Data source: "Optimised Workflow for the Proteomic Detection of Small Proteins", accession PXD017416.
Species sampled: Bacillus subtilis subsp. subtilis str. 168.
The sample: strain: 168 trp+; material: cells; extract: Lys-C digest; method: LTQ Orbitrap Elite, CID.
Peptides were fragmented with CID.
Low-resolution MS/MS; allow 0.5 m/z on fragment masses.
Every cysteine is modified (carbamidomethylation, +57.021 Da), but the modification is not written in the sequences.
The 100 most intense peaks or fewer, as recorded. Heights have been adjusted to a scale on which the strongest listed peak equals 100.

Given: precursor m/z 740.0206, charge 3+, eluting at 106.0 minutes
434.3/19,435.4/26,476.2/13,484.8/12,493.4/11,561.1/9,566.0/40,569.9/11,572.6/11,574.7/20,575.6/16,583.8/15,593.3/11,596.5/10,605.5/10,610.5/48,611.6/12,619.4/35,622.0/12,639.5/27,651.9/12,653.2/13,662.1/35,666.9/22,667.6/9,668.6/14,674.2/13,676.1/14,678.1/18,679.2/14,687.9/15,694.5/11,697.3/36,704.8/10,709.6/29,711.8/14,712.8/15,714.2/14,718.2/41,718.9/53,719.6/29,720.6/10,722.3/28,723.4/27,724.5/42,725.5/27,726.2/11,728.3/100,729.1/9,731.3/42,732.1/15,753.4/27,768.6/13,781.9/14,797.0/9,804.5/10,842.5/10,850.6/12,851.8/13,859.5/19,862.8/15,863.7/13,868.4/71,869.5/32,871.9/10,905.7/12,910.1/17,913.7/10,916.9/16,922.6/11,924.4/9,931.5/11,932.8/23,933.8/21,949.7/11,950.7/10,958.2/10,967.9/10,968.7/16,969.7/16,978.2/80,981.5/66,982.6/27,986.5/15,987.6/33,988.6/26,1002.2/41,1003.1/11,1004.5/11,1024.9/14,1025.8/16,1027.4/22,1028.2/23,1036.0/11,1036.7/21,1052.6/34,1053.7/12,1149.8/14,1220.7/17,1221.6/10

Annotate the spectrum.
476.2: y4+, 639.5: y5+, 753.4: y6+, 868.4: y7+, 981.5: y8+, 1052.6: y9+, 651.9: y11++, 1002.2: y18++, 728.3: b7+, 859.5: b8+, 583.8: b11++, 619.4: b12++, 676.1: b13++, 871.9: b16++, 922.6: b17++, 610.5: b12-H2O++, 724.5: b14-H2O++, 978.2: b18-H2O++, 1036.7: b19++ or y19-H2O++, 729.1: b7+ iso1, 869.5: y7+ iso1, 982.6: y8+ iso1, 1053.7: y9+ iso1

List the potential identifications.
QSGLGREMGSYALDNYTEVK - 99%

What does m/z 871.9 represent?
m/z 871.9: b16++, the first 16 residues (QSGLGREMGSYALDNY), charge 2+.